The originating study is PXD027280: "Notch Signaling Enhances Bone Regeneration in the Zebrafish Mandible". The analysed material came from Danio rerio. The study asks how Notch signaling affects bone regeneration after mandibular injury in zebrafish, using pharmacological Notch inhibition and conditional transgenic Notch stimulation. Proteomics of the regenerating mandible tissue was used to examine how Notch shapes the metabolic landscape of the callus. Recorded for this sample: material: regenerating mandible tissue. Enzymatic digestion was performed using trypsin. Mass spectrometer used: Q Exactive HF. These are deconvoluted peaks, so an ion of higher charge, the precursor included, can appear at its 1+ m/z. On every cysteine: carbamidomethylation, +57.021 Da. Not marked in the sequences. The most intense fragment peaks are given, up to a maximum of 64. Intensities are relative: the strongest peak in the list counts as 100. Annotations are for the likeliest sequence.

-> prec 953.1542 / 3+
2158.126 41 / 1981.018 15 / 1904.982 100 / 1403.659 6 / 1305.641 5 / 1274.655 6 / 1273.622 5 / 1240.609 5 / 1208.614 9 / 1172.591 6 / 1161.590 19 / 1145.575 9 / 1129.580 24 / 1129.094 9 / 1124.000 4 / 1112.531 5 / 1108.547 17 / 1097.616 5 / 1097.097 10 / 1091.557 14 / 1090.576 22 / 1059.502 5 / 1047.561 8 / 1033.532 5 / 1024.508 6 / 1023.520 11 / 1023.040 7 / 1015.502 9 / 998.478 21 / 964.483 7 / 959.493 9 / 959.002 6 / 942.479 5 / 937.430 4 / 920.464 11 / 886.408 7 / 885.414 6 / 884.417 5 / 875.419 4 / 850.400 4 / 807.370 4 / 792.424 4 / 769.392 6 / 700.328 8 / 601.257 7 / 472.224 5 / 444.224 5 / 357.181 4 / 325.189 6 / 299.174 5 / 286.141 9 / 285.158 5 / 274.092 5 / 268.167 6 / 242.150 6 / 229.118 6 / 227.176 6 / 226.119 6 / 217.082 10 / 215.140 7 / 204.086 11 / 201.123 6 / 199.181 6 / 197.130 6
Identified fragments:
- b3, 286.141
- a4, 444.224
- b4, 472.224
- b5, 601.257
- b6, 700.328
- y18 2+, 959.002
- y19 2+, 1023.040
- y21-CH4SO 2+, 1097.097
- y21 2+, 1129.094
- y11, 1172.591
- y20, 2158.126
Potential peptides:
- VGEWEVIQESGTTLRPLWGPGLTGM[Oxidation]K, probability 85%
Mods: oxidation on M25
Chemical formula: C128H201N33O39S
Calculated mass: 2856.4480 Da
Precursor error: -2.5 ppm
Share of listed intensity explained: 18%
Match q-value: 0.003
Protein: Ubiquitin carboxyl-terminal hydrolase (usp5, Q1MT86)
Position in protein: 302-327
Measured neutral mass: 2856.441 Da
Stretches of unproven order: V1-E3, E9-R15, P16-K26